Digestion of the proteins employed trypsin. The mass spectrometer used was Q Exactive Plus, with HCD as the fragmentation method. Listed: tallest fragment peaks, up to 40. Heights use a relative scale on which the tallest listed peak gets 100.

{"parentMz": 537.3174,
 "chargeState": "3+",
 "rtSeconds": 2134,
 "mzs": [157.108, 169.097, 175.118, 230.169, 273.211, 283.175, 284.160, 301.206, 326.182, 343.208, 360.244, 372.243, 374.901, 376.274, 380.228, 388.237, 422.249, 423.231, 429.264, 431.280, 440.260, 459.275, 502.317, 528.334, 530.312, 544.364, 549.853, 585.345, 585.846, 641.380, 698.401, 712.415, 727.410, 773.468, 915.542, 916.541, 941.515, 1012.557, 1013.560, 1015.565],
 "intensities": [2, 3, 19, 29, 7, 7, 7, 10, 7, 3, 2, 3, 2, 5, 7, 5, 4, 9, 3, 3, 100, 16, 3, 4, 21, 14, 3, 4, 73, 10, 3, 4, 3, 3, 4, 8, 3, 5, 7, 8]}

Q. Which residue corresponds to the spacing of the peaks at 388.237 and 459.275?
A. It works out to 71.038, which fits alanine (A) (residue mass 71.037).

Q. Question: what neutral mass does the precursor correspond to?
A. 1608.930 Da, obtained as 3 × (m/z − 1.00728).

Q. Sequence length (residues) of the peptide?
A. It has 12 residues.

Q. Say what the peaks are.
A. 157.108 -> y1-H2O, 169.097 -> AP internal, 175.118 -> y1, 230.169 -> cleaved tag, 273.211 -> a1, 301.206 -> b1, 326.182 -> y3-NH3, 343.208 -> y3, 360.244 -> a2, 388.237 -> b2, 422.249 -> y4-H2O, 423.231 -> y4-NH3, 431.280 -> a3, 440.260 -> y4, 459.275 -> b3, 502.317 -> a4, 528.334 -> b7²⁺, 530.312 -> b4, 585.846 -> b8²⁺, 641.380 -> PAK[+229.1629]D internal, 698.401 -> b6

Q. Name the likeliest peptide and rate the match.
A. [+229.1629]-ASAAPAK[+229.1629]DPPAR (0.99)

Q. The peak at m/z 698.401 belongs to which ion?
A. The identity of the m/z 698.401 peak is b6: the first 6 residues (ASAAPA), charge 1+.

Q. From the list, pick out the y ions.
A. y1, y3 and y4.

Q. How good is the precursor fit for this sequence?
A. Calculation gives m/z 537.3191, hence an error of -3.1 ppm.